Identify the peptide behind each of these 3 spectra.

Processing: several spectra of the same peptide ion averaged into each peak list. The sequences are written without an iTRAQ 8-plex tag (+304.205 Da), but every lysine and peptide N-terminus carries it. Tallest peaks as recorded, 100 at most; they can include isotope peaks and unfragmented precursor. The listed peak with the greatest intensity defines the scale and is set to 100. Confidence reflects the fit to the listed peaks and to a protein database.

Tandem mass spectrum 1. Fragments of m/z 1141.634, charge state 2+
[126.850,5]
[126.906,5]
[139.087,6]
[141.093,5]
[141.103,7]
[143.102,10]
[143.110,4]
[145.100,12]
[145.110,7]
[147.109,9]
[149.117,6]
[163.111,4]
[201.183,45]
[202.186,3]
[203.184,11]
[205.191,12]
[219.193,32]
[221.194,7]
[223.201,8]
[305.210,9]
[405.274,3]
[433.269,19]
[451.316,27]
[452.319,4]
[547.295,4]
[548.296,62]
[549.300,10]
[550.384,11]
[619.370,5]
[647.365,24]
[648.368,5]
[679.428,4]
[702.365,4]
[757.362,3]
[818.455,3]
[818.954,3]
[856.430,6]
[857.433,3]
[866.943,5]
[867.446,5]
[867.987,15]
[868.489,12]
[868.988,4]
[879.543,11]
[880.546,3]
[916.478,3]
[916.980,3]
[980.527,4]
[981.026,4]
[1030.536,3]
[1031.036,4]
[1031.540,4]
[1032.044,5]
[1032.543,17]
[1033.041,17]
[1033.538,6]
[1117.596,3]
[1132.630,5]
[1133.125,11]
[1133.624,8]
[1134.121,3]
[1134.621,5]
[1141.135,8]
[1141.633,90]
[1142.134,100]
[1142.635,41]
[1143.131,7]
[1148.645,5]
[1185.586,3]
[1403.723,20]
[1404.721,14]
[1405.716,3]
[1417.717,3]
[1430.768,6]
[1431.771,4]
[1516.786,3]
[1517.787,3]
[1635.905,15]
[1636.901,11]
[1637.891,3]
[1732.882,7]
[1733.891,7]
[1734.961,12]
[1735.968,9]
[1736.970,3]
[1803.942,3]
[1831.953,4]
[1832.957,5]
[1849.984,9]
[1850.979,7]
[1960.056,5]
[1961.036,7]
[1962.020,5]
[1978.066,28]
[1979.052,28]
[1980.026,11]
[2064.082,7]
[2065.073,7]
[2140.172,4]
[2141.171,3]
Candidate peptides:
1. QDVPSFRPGDTVEVK 99%
Peak labels: 451.32 y1, 550.38 y2, 679.43 y3, 879.54 y5, 1148.65 y8, 1635.91 y12, 818.46 y12++, 1734.96 y13, 867.99 y13++, 1849.98 y14, 433.27 b1, 548.30 b2, 647.37 b3, 1403.72 b10, 702.37 b10++, 1732.88 b13, 866.94 b13++, 1831.95 b14, 916.48 b14++, 1832.96 y14-NH3, 1117.60 b7-NH3, 405.27 a1, 619.37 a3, 1803.94 a14, 1132.63 precursor-H2O++, 1133.13 precursor-NH3++, 1141.63 precursor++, 305.21 tag ion, 452.32 y1 isotope, 549.30 b2 isotope, 648.37 b3 isotope, 818.95 y12++ isotope, 867.45 b13++ isotope, 868.49 y13++ isotope, 868.99 y13++ 2nd isotope, 880.55 y5 isotope, 916.98 b14++ isotope, 1133.62 precursor-NH3++ isotope, 1134.12 precursor-NH3++ 2nd isotope, 1134.62 precursor-NH3++ 3rd isotope, 1142.13 precursor++ isotope, 1142.64 precursor++ 2nd isotope, 1143.13 precursor++ 3rd isotope, 1404.72 b10 isotope, 1405.72 b10 2nd isotope, 1636.90 y12 isotope, 1637.89 y12 2nd isotope, 1733.89 b13 isotope, 1735.97 y13 isotope, 1736.97 y13 2nd isotope, 1850.98 y14 isotope

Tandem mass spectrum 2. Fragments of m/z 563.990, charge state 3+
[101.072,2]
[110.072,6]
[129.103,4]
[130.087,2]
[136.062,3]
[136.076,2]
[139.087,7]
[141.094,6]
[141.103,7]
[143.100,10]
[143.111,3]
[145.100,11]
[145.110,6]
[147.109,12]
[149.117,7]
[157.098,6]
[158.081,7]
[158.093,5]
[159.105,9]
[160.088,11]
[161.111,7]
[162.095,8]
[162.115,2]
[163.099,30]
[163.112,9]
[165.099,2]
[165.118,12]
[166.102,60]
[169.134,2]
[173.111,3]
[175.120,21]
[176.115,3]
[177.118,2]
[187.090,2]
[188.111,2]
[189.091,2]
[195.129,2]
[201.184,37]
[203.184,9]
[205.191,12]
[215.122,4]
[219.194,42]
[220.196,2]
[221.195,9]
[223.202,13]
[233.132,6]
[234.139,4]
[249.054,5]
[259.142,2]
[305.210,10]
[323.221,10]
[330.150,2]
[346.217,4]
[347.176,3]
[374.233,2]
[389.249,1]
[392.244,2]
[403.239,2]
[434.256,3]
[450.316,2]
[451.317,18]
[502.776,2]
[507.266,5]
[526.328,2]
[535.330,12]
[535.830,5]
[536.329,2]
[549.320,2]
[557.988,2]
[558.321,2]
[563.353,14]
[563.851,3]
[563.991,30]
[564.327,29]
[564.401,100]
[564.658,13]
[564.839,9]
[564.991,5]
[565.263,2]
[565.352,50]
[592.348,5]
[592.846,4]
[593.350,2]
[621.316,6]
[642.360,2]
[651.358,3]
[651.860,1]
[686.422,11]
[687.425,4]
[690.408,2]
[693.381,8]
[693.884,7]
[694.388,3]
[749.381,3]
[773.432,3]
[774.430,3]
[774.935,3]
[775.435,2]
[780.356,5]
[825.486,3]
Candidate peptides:
1. SN[Deamidated]NQVRPVTLTR 95%
2. SNN[Deamidated]QVRPVTLTR 5%
Peak labels, assuming the first: 175.12 y1, 389.25 y3, 195.13 y3++, 686.42 y6, 535.33 y9++, 592.35 y10++, 392.24 b1, 507.27 b2, 621.32 b3, 749.38 b4, 502.78 b6++, 651.36 b9++, 158.09 y1-NH3, 259.14 y2-NH3, 825.49 y7-NH3, 526.33 y9-H2O++, 642.36 b9-H2O++, 557.99 precursor-H2O+++, 563.99 precursor+++, 101.07 Imm-Q, 305.21 tag ion, 535.83 y9++ isotope, 536.33 y9++ 2nd isotope, 558.32 precursor-H2O+++ isotope, 564.33 precursor+++ isotope, 564.66 precursor+++ 2nd isotope, 564.99 precursor+++ 3rd isotope, 592.85 y10++ isotope, 593.35 y10++ 2nd isotope, 651.86 b9++ isotope, 687.43 y6 isotope

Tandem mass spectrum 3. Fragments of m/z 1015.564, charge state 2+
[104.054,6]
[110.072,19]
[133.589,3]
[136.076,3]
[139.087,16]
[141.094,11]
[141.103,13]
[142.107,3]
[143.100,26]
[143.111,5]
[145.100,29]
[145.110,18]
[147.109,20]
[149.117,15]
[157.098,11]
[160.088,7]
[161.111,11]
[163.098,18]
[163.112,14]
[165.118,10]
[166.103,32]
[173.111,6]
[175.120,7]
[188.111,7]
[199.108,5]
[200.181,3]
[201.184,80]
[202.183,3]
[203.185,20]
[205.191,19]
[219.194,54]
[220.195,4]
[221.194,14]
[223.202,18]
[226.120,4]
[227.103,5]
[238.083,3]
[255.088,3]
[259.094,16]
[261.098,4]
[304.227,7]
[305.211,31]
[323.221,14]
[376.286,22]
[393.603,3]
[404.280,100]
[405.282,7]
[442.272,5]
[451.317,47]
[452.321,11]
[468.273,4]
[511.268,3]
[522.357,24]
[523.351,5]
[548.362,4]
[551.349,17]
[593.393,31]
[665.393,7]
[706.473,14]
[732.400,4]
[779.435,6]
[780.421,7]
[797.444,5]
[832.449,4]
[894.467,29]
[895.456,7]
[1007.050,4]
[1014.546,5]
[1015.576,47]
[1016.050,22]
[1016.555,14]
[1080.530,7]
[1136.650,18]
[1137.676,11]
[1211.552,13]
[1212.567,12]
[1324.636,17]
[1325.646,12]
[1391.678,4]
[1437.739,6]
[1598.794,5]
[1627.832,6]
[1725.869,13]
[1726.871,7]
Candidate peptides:
1. VFNNN[Deamidated]GEMLIAAK 90%
2. VFNN[Deamidated]NGEMLIAAK 5%
Peak labels, assuming the first: 451.32 y1, 522.36 y2, 593.39 y3, 706.47 y4, 1136.65 y8, 404.28 b1, 551.35 b2, 665.39 b3, 779.44 b4, 894.47 b5, 1080.53 b7, 1211.55 b8, 1324.64 b9, 1437.74 b10, 376.29 a1, 523.35 a2, 1007.05 precursor-NH3++, 1015.58 precursor++, 104.05 Imm-M, 305.21 tag ion, 405.28 b1 isotope, 452.32 y1 isotope, 895.46 b5 isotope, 1212.57 b8 isotope, 1325.65 b9 isotope

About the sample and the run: The sample analysed here came from Escherichia coli. Fragmentation type: HCD.